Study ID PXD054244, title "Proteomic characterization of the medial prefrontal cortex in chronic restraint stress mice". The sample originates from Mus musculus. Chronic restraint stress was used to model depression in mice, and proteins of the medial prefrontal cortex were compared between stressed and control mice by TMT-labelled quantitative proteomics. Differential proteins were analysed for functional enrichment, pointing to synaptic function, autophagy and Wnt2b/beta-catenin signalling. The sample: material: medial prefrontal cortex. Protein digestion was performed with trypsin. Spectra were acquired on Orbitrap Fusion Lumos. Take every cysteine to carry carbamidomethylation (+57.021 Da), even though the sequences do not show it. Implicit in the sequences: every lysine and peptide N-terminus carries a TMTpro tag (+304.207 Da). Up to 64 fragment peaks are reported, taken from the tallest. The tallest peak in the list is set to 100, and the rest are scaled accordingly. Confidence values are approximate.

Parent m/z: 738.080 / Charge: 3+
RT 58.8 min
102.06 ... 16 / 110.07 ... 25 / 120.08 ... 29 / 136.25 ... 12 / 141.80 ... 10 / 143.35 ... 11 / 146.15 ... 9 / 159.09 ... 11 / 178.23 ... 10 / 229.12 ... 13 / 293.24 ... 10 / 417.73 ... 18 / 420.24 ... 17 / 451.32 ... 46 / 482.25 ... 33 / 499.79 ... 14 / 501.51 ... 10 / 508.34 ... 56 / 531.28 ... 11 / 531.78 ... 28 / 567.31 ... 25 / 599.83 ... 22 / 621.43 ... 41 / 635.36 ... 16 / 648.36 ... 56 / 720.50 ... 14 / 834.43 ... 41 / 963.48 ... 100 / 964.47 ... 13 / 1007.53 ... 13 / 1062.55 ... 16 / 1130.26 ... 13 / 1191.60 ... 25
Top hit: EVDWEVEMAVVIGK, 0.99
Modified residues: only the fixed ones; Intensity explained: 55%; From protein: Oxaloacetate tautomerase Fahd2a, mitochondrial (Fahd2a, Q3TC72); Species: Mus musculus; Neutral mass: 2211.218 Da; Stretches of unproven order: E1-D3, M8-V10
Marked peaks:
  102.06 imm(E)
  159.09 imm(W)
  229.12 internal EV
  451.32 y1
  508.34 y2
  621.43 y3
  648.36 b3
  720.50 y4
  834.43 b4
  963.48 b5
  1062.55 b6
  1191.60 b7